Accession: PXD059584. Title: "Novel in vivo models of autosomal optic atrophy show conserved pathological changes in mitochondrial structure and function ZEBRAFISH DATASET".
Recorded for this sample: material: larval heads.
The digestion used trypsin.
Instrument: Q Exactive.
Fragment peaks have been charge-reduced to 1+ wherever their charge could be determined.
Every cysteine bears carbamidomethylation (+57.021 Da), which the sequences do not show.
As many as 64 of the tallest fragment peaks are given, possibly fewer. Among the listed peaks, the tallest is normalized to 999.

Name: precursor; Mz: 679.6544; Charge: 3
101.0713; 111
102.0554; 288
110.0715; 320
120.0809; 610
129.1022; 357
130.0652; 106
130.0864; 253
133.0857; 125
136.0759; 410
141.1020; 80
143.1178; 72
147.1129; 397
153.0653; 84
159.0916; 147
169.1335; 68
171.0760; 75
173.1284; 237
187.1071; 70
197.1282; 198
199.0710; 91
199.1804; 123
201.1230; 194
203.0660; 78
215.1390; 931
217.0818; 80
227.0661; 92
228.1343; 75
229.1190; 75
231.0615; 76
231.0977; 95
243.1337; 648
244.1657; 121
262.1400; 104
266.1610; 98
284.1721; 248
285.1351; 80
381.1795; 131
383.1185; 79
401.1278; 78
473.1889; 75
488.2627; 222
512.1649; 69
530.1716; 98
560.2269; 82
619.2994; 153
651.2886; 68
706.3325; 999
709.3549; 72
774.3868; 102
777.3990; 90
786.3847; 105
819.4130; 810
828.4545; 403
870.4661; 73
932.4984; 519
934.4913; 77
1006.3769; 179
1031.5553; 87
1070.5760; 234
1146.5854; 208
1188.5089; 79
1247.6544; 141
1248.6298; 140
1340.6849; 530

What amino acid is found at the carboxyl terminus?
Lysine (K).

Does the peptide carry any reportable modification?
No, there is none to report.

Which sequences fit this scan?
IEDDSTETDVLISMGFHK, near certain, 99%

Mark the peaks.
y1 147.1129
y2 284.1721
y4 488.2627
y5 619.2994
y6 706.3325
y7 819.4130
y8 932.4984
y9 1031.5553
y10 1146.5854
y11 1247.6544
b2 243.1337
b4 473.1889
b5 560.2269
b9 1006.3769
y1-H2O 129.1022
y1-NH3 130.0864
y2-H2O 266.1610
y14-NH3 2+ 774.3868
a2 215.1390
internal IS-CO 173.1284
internal TD-H2O 199.0710
internal IS 201.1230
internal DS 203.0660
internal TD 217.0818
internal DD 231.0615
internal TE 231.0977
internal FH 285.1351
immonium E 102.0554
immonium H 110.0715
immonium F 120.0809

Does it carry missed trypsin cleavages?
Zero.